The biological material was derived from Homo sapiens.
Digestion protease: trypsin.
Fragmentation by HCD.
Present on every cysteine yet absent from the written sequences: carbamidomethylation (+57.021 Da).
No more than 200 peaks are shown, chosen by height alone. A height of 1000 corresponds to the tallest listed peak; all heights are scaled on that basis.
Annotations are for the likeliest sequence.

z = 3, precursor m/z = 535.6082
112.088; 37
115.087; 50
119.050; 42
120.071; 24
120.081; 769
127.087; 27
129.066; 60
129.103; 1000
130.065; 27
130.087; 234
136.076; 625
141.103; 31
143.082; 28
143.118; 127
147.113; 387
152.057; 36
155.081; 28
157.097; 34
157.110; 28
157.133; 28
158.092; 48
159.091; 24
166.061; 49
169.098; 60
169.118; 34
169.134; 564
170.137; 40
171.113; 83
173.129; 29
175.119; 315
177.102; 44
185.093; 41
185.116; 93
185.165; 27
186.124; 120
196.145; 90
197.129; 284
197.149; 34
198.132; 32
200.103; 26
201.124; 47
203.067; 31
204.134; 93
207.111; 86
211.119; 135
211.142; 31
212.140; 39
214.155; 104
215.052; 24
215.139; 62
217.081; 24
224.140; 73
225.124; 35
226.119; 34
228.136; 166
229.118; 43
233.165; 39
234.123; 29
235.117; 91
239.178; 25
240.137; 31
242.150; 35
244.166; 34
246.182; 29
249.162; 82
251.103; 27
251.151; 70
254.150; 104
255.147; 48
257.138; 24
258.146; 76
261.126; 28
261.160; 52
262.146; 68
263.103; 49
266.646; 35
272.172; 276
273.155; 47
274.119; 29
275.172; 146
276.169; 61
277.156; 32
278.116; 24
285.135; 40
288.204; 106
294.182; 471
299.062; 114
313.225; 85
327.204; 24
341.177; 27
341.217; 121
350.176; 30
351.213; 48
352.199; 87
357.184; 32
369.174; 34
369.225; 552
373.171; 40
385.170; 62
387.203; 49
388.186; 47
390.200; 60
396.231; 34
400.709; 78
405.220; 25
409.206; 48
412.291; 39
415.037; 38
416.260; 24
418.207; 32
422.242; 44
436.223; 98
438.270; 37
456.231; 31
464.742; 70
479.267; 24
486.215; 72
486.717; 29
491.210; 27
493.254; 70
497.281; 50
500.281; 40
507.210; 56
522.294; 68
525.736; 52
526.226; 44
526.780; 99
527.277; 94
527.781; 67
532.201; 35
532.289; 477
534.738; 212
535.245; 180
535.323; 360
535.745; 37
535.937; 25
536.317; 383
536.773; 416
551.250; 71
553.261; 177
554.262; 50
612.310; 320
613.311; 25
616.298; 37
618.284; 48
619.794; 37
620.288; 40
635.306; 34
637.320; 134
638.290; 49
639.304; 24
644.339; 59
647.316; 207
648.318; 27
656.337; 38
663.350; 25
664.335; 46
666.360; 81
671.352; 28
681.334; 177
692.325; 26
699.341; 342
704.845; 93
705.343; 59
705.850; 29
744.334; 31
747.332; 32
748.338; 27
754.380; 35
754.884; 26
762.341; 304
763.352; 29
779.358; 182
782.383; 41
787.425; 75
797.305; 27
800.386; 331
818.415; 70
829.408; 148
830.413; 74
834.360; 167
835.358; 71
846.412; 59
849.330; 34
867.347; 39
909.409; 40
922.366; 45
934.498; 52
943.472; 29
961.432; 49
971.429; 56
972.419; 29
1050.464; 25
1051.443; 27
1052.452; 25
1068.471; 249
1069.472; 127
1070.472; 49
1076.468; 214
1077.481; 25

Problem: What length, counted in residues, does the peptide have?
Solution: A total of 15 residues.

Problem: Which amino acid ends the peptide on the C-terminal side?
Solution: It is lysine (K).

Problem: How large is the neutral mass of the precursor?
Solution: It comes to 1603.803 Da, via (m/z − 1.00728) × 3.

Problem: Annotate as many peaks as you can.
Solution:
* 147.113 = y1+ +K
* 390.200 = y3+ +QD
* 618.284 = y5+ +NN
* 747.332 = y6+ +E
* 834.360 = y7+ +S
* 971.429 = y8+ +H
* 486.215 = y8++
* 1068.471 = y9+ +P
* 619.794 = y11++ +GL
* 704.845 = y13++ +GI
* 754.380 = y14++ +V
* 197.129 = b2+ +PV
* 254.150 = b3+ +G
* 129.103 = y1-H2O+
* 130.087 = y1-NH3+
* 373.171 = y3-NH3+
* 1050.464 = y9-H2O+
* 1051.443 = y9-NH3+
* 525.736 = y9-H2O++
* 526.226 = y9-NH3++
* 169.134 = a2+
* 170.137 = a2+ M+1
* 198.132 = b2+ M+1
* 486.717 = y8++ M+1
* 705.343 = y13++ M+1
* 705.850 = y13++ M+2
* 748.338 = y6+ M+1
* 754.884 = y14++ M+1
* 835.358 = y7+ M+1
* 1052.452 = y9-NH3+ M+1
* 1069.472 = y9+ M+1
* 1070.472 = y9+ M+2

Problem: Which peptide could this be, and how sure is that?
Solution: PVGIGLPHSENNQDK
Chance of being right: 98%
Competing matches: none close

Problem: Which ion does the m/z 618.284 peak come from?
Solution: The ion y5+ accounts for m/z 618.284: the last 5 residues (NNQDK), charge 1+.

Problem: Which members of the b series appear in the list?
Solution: b2 and b3.